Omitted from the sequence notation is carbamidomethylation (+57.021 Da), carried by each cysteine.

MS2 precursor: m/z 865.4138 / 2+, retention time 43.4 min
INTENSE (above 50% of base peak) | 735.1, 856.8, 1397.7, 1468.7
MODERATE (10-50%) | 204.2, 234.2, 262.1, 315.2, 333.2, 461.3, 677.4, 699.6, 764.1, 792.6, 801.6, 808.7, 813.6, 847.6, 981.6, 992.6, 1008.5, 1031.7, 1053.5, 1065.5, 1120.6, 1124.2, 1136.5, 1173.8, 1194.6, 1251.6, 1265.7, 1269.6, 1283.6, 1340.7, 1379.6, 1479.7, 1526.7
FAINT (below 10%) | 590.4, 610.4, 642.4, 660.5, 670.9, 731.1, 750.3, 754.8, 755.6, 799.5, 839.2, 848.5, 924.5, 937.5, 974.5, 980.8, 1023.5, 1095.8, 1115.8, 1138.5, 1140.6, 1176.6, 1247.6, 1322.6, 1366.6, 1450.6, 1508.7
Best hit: NFAGGYKEWSEKEGK
Confidence in the match: confident, 99%
Other possibilities: none in contention
Modified residues: none
Chemical formula: C78H112N20O25
Monoisotopic mass: 1728.8107 Da
Error: +1.3 ppm
Explained intensity: 68%
Bond coverage: 12 of 14
Taxon: Pogona vitticeps
Assignments: 204.2 y2, 333.2 y3, 461.3 y4, 590.4 y5, 677.4 y6, 992.6 y8, 1120.6 y9, 1283.6 y10, 642.4 y10++, 1340.7 y11, 670.9 y11++, 1397.7 y12, 1468.7 y13, 735.1 y13++, 808.7 y14++, 262.1 b2, 610.4 b6, 1053.5 b9, 1140.6 b10, 1269.6 b11, 1526.7 b13, 974.5 y8-H2O, 1265.7 y10-H2O, 1322.6 y11-H2O, 1450.6 y13-H2O, 799.5 y14-H2O++, 1251.6 b11-H2O, 1508.7 b13-H2O, 754.8 b13-H2O++, 234.2 a2, 315.2 y3-H2O or b3-H2O, 699.6 y12++ or b12++, 1379.6 b12-H2O or y12-H2O, 856.8 precursor-H2O++

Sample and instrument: The sample analysed here came from Pogona vitticeps. Protein cleavage by trypsin. For these measurements the instrument was Orbitrap Fusion Lumos. Fragment m/z values are accurate only to about 0.5.